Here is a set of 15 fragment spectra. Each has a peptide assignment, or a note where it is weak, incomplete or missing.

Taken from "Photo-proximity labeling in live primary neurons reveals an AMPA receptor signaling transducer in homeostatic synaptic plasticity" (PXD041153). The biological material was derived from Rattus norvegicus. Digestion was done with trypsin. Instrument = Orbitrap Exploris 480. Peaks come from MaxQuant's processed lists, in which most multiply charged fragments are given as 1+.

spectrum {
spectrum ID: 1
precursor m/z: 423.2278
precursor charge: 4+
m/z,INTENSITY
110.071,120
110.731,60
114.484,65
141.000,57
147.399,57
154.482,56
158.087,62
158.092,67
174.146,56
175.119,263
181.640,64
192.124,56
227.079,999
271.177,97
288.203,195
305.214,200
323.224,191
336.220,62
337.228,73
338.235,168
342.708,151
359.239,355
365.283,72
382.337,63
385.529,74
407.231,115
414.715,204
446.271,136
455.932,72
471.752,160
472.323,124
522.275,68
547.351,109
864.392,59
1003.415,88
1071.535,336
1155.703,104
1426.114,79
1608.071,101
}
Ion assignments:
immonium H	110.071
y1-NH3	158.092
y1	175.119
y2-NH3	271.177
y2	288.203
whole tag	305.214
b3++	342.708
y3	359.239
b4++	407.231
b5++	471.752
y4	472.323
b2	547.351
b6	1071.535
Proposed peptide: (tmtpro)-KNHEEEM(ox)LALR (50%) or K(tmtpro)NHEEEM(ox)LALR (45%)
The site of the modification is ambiguous.

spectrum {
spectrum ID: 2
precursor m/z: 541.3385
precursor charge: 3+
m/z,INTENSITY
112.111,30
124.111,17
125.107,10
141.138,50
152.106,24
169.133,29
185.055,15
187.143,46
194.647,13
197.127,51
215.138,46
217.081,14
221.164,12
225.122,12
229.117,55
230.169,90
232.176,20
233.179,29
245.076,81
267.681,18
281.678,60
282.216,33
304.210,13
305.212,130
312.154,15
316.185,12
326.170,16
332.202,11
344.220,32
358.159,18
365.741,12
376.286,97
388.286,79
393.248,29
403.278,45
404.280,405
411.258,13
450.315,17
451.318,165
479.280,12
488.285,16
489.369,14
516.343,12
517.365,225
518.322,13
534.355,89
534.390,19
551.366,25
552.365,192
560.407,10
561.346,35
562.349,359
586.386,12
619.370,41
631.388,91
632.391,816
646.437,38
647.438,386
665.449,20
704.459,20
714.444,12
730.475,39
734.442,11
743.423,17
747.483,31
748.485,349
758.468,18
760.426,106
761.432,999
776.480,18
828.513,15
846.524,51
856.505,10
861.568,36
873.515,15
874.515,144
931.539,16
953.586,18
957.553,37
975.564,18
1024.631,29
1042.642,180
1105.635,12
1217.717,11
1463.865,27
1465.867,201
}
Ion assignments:
int(LT(-h2o)-CO)	169.133
int(LT-CO)	187.143
int(LT(-h2o))	197.127
int(LT)	215.138
int(DE-CO)	217.081
int(LD)	229.117
int(DE)	245.076
y2++	267.681
whole tag	305.212
int(LDE)	358.159
y4-H2O++	365.741
a1	376.286
b1	404.280
int(LTLT(-h2o))	411.258
y1	451.318
a2	489.369
y2-H2O	516.343
b2	517.365
y2	534.355
b3	632.391
y3	647.438
y4-H2O	730.475
b4-H2O	743.423
y4	748.485
b4	761.432
a5	846.524
b5-H2O	856.505
y5	861.568
b5	874.515
b6-H2O	957.553
b6	975.564
y7	1105.635
Proposed peptide: (tmtpro)-VLDELTLT(-h2o)K(tmtpro) (85%)
Calculated mass: 1620.9948 Da
Organism: Homo sapiens

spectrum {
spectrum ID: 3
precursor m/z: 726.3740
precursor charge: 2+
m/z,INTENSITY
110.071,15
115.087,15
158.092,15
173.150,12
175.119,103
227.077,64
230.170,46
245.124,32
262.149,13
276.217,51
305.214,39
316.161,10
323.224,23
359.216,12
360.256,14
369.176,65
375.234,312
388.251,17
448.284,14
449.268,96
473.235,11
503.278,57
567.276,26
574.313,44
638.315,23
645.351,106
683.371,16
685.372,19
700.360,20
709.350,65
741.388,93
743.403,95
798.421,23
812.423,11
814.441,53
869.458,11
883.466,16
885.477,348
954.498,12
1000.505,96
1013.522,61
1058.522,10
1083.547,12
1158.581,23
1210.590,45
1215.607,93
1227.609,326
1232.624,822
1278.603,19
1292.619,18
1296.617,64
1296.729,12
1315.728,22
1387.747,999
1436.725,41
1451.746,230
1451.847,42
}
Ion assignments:
y1-NH3	158.092
y1	175.119
y2-NH3	245.124
y2	262.149
whole tag	305.214
int(PGVD)	369.176
y3	375.234
y4-NH3	473.235
b2-CH4SO	503.278
b2	567.276
b3-CH4SO	574.313
b3	638.315
b4-CH4SO	645.351
b4	709.350
y7	743.403
y8	814.441
y9	885.477
y10	1000.505
b8-CH4SO	1013.522
precursor	1451.746
Proposed peptide: (tmtpro)-M(ox)DAAPGVDLSR (99%)
Calculated mass: 1450.7411 Da
Cleavage: one end was not made by the enzyme

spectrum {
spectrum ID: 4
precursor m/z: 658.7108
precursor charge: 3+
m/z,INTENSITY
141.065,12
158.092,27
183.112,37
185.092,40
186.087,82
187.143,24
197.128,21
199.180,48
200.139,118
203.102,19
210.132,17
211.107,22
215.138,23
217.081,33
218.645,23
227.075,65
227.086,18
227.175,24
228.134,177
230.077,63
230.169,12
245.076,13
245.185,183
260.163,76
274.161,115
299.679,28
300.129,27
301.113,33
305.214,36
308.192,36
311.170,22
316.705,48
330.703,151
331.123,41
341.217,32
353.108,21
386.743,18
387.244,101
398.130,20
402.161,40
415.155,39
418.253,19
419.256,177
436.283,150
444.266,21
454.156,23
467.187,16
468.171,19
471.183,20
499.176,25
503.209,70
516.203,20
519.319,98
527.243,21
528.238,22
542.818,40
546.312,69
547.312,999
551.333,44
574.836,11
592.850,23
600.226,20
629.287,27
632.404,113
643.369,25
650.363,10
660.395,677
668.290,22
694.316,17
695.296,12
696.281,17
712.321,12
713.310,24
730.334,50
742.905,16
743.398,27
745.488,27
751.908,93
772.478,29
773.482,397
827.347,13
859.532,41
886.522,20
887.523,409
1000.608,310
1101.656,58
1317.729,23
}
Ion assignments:
int(NA-CO)	158.092
int(TT-H2O)	185.092
int(NA)	186.087
int(LT-CO)	187.143
int(LT-H2O)	197.128
int(LN-CO)	200.139
int(TT)	203.102
int(LT)	215.138
int(TD)	217.081
y2-H2O	227.175
int(LN)	228.134
int(DN)	230.077
y2	245.185
int(NAN)	300.129
int(DNA)	301.113
whole tag	305.214
int(TDN)	331.123
int(ILN)	341.217
int(TDNA)	402.161
int(DNAN)	415.155
b1	419.256
a2	519.319
b2	547.312
a3	632.404
b3-NH3	643.369
b3	660.395
a4	745.488
b4	773.482
a5	859.532
b5	887.523
b6	1000.608
b7	1101.656
b9	1317.729
Proposed peptide: (tmtpro)-NQILNLTTDNANILL (99%)
Calculated mass: 1973.1118 Da
Organism: Homo sapiens
Cleavage: one end was not made by the enzyme

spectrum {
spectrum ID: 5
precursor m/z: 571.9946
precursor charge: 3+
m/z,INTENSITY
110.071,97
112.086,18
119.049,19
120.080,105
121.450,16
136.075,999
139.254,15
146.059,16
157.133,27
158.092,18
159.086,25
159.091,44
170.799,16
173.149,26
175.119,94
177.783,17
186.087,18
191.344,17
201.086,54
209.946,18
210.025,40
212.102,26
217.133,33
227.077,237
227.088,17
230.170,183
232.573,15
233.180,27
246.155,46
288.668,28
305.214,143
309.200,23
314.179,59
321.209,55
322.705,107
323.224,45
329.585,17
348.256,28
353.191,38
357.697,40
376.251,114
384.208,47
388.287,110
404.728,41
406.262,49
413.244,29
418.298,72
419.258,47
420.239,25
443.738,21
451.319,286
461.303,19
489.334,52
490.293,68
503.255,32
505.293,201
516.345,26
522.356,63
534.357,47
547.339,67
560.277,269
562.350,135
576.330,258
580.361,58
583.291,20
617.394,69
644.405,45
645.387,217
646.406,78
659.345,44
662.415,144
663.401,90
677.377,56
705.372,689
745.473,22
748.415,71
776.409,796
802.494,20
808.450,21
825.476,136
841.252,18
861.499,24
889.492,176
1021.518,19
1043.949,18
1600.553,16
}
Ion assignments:
immonium Y	136.075
int(EA)	201.086
int(QT(-h2o))	212.102
whole tag	305.214
y3-H2O++	322.705
a1	348.256
b1	376.251
y4-NH3++	404.728
y4++	413.244
y1	451.319
b2	505.293
y2-H2O	516.345
y2	534.357
b3	576.330
y3-H2O	644.405
y3-NH3	645.387
y3	662.415
a4	677.377
b4	705.372
a5	748.415
b5	776.409
y4-NH3	808.450
y4	825.476
a6	861.499
b6	889.492
Proposed peptide: (tmtpro)-AEAEALYQT(-h2o)K(tmtpro) (90%)
Calculated mass: 1712.9594 Da

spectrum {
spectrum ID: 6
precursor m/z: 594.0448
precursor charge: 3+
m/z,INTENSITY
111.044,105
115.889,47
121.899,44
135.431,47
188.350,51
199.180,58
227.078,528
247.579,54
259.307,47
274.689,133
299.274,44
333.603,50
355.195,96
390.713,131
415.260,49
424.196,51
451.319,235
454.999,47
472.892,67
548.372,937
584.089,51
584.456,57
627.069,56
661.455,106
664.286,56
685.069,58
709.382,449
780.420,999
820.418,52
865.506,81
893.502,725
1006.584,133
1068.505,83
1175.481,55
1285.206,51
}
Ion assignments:
y2++	274.689
y1	451.319
y2	548.372
y3	661.455
b4	709.382
b5	780.420
a6	865.506
b6	893.502
b7	1006.584
Proposed peptide: (tmtpro)-AFADALLIIPK(tmtpro) (99%)
Calculated mass: 1779.1155 Da
Cleavage: one end was not made by the enzyme

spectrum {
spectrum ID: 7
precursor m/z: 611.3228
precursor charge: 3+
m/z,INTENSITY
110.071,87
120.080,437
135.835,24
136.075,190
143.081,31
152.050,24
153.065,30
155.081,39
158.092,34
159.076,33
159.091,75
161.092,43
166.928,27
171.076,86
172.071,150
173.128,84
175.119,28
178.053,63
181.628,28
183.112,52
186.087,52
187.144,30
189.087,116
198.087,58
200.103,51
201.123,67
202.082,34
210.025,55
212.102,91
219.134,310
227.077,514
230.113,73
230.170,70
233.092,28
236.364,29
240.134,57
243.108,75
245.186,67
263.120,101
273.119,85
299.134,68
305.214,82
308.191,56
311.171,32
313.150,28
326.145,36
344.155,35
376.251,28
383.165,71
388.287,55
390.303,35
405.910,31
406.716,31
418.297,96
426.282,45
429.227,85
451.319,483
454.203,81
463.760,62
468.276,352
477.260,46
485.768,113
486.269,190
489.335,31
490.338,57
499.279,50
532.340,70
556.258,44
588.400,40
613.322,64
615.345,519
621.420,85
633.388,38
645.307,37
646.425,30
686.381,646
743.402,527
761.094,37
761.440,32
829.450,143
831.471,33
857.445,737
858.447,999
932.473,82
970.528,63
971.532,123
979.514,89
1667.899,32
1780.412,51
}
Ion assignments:
immonium F	120.080
immonium Y	136.075
int(GGA)	186.087
int(GAA)	200.103
y2-H2O	201.123
int(SGG)	202.082
int(GAT-H2O)	212.102
y2	219.134
int(GAT)	230.113
int(AGN)	243.108
int(ASGG)	273.119
whole tag	305.214
b1	468.276
b2	615.345
b3	686.381
b4	743.402
a5	829.450
b5	857.445
b6	970.528
Proposed peptide: (tmtpro)-YFAGNLASGGAAGATSL (90%)
Calculated mass: 1830.9437 Da
Cleavage: one end was not made by the enzyme

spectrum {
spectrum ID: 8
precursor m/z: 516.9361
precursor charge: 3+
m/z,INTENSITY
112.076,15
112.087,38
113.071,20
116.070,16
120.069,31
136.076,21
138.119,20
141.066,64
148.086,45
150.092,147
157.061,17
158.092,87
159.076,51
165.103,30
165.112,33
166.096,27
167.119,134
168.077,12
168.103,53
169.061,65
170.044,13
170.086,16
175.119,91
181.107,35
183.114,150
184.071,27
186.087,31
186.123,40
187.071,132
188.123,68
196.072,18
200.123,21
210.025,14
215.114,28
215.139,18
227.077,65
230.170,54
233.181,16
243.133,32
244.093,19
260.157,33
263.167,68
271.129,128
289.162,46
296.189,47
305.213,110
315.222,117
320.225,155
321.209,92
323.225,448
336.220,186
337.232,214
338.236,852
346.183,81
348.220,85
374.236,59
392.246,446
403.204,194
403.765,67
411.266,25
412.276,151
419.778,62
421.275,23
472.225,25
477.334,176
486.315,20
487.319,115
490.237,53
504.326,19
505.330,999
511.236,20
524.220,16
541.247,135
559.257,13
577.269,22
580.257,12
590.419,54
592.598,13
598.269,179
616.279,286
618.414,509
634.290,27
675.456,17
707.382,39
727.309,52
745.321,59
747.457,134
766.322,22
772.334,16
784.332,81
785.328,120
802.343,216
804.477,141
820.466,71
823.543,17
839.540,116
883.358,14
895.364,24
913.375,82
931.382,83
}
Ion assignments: nothing assigned
Proposed peptide: no confident match

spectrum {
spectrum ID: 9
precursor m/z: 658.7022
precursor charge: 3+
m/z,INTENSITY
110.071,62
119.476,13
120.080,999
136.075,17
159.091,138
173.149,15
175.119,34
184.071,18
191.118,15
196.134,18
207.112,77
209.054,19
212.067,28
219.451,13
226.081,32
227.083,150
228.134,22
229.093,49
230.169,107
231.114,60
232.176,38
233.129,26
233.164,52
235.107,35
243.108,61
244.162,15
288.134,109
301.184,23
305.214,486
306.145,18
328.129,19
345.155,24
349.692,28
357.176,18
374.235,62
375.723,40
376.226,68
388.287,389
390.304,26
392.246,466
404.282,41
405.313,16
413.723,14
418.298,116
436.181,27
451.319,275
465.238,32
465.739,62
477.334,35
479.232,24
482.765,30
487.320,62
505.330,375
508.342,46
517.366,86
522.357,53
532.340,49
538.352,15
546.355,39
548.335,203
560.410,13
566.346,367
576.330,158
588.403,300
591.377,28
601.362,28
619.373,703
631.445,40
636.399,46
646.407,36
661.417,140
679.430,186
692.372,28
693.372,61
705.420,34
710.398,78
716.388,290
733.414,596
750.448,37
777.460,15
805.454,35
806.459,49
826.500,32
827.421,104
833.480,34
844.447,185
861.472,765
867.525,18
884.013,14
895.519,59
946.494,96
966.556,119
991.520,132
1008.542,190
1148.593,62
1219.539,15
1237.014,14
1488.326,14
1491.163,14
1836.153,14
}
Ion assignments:
immonium F	120.080
int(LN)	228.134
int(NN)	229.093
int(NQ)	243.108
int(FAS(-h2o))	288.134
whole tag	305.214
b1	392.246
y1	451.319
a2	477.334
b2-H2O	487.320
b2	505.330
y2-H2O	548.335
y2	566.346
a3	591.377
b3-H2O	601.362
b3	619.373
y3-H2O	661.417
y3	679.430
a4	705.420
b4-NH3	716.388
b4	733.414
y4	826.500
a5	833.480
b5-NH3	844.447
b5	861.472
y5	895.519
y6	966.556
b6-NH3	991.520
b6	1008.542
b8	1148.593
Proposed peptide: (tmtpro)-SLNNQFAS(-h2o)FIDK(tmtpro) (90%)
Calculated mass: 1973.0868 Da
Organism: Homo sapiens

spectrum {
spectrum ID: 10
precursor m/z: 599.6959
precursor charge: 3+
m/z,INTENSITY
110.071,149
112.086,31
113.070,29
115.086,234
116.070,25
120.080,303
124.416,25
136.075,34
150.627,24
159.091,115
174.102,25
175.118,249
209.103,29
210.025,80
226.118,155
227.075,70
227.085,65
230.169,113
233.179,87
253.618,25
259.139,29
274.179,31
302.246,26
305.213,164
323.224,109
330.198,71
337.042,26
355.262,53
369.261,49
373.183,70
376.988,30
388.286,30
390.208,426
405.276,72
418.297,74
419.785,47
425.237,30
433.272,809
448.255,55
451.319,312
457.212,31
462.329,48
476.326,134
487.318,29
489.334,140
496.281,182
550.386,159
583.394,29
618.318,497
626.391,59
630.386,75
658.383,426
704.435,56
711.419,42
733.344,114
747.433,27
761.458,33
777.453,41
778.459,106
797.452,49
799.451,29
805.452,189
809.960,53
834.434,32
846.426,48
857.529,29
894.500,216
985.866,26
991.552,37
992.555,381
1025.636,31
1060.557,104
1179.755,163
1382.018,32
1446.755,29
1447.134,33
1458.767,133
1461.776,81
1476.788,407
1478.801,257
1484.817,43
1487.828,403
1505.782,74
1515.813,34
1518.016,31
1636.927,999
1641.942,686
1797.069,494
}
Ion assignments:
immonium R-NH3	112.086
y1	175.118
y2-NH3	259.139
whole tag	305.213
b1++	369.261
y3-NH3	373.183
y3	390.208
b2++	419.785
b3++	476.326
y5	618.318
b7++	704.435
y6	733.344
b8++	761.458
y7	846.426
y9	1060.557
b5	1179.755
precursor	1797.069
Proposed peptide: (tmtpro)-K(tmtpro)TLLDIDNTR (99%)
Calculated mass: 1796.0653 Da
Organism: Homo sapiens
Cleavage: one end was not made by the enzyme

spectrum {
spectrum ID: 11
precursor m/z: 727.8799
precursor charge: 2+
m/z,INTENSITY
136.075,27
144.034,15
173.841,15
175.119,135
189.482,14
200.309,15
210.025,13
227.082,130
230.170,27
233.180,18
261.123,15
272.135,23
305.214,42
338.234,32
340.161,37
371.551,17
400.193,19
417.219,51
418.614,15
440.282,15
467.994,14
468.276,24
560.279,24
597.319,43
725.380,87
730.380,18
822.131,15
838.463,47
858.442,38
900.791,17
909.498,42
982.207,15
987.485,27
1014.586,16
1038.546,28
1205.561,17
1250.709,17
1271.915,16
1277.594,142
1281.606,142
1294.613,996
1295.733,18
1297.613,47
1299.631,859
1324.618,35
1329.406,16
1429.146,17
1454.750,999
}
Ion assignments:
immonium Y	136.075
y1	175.119
y2-NH3	272.135
whole tag	305.214
y3-NH3	400.193
y3	417.219
a1	440.282
b1	468.276
b2	597.319
b3	725.380
y6	730.380
b4	838.463
y7	858.442
b5	909.498
y8	987.485
b6	1038.546
precursor	1454.750
Proposed peptide: (tmtpro)-YEQLAEQNR (90%)
Calculated mass: 1453.7486 Da
Organism: Homo sapiens
Cleavage: one end was not made by the enzyme

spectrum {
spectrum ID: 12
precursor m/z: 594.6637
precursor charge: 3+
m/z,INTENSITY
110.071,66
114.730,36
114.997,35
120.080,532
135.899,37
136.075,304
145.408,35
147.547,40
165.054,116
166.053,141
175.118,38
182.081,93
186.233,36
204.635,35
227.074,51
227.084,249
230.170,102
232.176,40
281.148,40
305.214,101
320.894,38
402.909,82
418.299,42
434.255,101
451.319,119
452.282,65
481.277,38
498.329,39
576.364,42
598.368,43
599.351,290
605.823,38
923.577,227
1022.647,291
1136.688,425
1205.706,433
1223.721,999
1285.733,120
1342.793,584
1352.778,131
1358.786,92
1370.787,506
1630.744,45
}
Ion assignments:
immonium F	120.080
immonium Y	136.075
y1	182.081
y2	281.148
whole tag	305.214
b1	434.255
b3	923.577
b4	1022.647
b5	1136.688
b6-H2O	1205.706
b6	1223.721
a7	1342.793
b7-H2O	1352.778
b7	1370.787
Proposed peptide: (tmtpro)-EK(tmtpro)GVNSFMVY (99%)
Calculated mass: 1780.9679 Da
Organism: Rattus norvegicus
Cleavage: one end was not made by the enzyme

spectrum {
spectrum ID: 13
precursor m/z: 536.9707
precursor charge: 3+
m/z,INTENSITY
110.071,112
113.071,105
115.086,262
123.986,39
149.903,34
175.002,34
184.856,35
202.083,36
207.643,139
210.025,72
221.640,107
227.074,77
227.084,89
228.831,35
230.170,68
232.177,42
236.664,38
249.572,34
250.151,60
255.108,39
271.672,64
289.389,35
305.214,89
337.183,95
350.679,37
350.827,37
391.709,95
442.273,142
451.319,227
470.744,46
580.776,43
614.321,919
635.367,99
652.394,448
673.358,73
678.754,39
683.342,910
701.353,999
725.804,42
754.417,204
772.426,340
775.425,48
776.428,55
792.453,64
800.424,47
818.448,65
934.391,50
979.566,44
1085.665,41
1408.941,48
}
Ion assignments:
immonium H	110.071
b1++	221.640
b2++	250.151
whole tag	305.214
b5-H2O++	391.709
b1	442.273
y1	451.319
b3	614.321
y3-H2O	635.367
a4	673.358
b4-H2O	683.342
b4	701.353
a5	772.426
y4-NH3	792.453
b5	800.424
Proposed peptide: (tmtpro)-HGDSVRN(deam)SK(tmtpro) (80%) or (tmtpro)-HGDSVRNSK(tmtpro) isolated at M+1 (10%)
A deamidated peptide is hard to tell from a heavier isotope of the unmodified one.
Organism: Homo sapiens

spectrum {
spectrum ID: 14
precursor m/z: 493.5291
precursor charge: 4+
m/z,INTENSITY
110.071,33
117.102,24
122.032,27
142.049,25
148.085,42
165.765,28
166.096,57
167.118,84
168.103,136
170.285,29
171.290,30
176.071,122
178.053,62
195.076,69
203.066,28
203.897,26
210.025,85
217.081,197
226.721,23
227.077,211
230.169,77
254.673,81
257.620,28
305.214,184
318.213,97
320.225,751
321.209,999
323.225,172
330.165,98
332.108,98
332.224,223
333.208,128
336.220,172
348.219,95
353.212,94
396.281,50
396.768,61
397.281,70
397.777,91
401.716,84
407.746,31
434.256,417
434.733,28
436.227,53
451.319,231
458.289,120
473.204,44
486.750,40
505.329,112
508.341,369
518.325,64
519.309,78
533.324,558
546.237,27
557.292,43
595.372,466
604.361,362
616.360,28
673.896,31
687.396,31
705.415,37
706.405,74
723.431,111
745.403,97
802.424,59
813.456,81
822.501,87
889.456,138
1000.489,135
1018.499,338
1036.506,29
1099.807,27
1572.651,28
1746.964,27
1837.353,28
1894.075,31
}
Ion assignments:
y2++	254.673
whole tag	305.214
int(SEL)	330.165
int(N(deam)SE)	332.108
y4-H2O++	353.212
b1	434.256
y1	451.319
a2	505.329
y2	508.341
b2	533.324
y3	595.372
b3	604.361
b4-H2O	687.396
b4	705.415
y4-NH3	706.405
y4	723.431
b5-H2O	802.424
y5	822.501
b6-H2O	889.456
b7-H2O	1018.499
b7	1036.506
Proposed peptide: (tmtpro)-EVATN(deam)SELVQSGK(tmtpro) (90%)
Calculated mass: 1970.0817 Da

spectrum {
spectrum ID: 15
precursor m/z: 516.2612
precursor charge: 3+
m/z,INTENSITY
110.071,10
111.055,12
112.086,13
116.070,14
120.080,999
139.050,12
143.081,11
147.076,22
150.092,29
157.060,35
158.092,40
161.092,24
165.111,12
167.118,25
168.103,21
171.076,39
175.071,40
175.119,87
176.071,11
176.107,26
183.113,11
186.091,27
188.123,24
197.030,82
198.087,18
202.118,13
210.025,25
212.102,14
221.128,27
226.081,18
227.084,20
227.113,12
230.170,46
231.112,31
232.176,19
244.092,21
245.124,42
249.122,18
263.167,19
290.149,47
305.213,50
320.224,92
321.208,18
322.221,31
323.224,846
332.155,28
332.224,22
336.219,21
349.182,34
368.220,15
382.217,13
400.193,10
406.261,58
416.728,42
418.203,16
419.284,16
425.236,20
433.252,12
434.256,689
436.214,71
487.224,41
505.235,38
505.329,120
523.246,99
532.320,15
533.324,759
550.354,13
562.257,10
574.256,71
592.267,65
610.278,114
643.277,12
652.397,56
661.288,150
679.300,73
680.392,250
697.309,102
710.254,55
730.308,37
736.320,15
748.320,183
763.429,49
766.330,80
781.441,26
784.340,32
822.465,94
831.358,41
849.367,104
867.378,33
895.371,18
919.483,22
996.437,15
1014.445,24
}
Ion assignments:
immonium R-NH3	112.086
immonium F	120.080
int(S(-h2o)S-H2O)	139.050
int(TS(-h2o)-CO)	143.081
int(SS-CO)	147.076
int(S(-h2o)S)	157.060
y1-NH3	158.092
int(TS(-h2o))	171.076
int(SS)	175.071
y1	175.119
int(FT-CO)	221.128
int(S(-h2o)SS-H2O)	226.081
int(FT-H2O)	231.112
int(S(-h2o)SS)	244.092
y2-NH3	245.124
int(FT)	249.122
whole tag	305.213
y3-NH3	332.155
y3	349.182
a1	406.261
y4-H2O	418.203
b1	434.256
y4	436.214
y5-H2O	505.235
a2	505.329
y5	523.246
b2	533.324
y6-H2O	592.267
y6	610.278
a3	652.397
y7-H2O	679.300
b3	680.392
y7	697.309
y8-H2O	748.320
b4-H2O	763.429
y8	766.330
b4	781.441
y9-H2O	849.367
y9	867.378
b6-H2O	919.483
y10-H2O	996.437
y10	1014.445
Proposed peptide: (tmtpro)-EVFTS(-h2o)SSSSSSR (35%) or (tmtpro)-EVFTSS(-h2o)SSSSSR (25%) or (tmtpro)-EVFT(-h2o)SSSSSSSR (20%)
The site of the modification is ambiguous.
Organism: Homo sapiens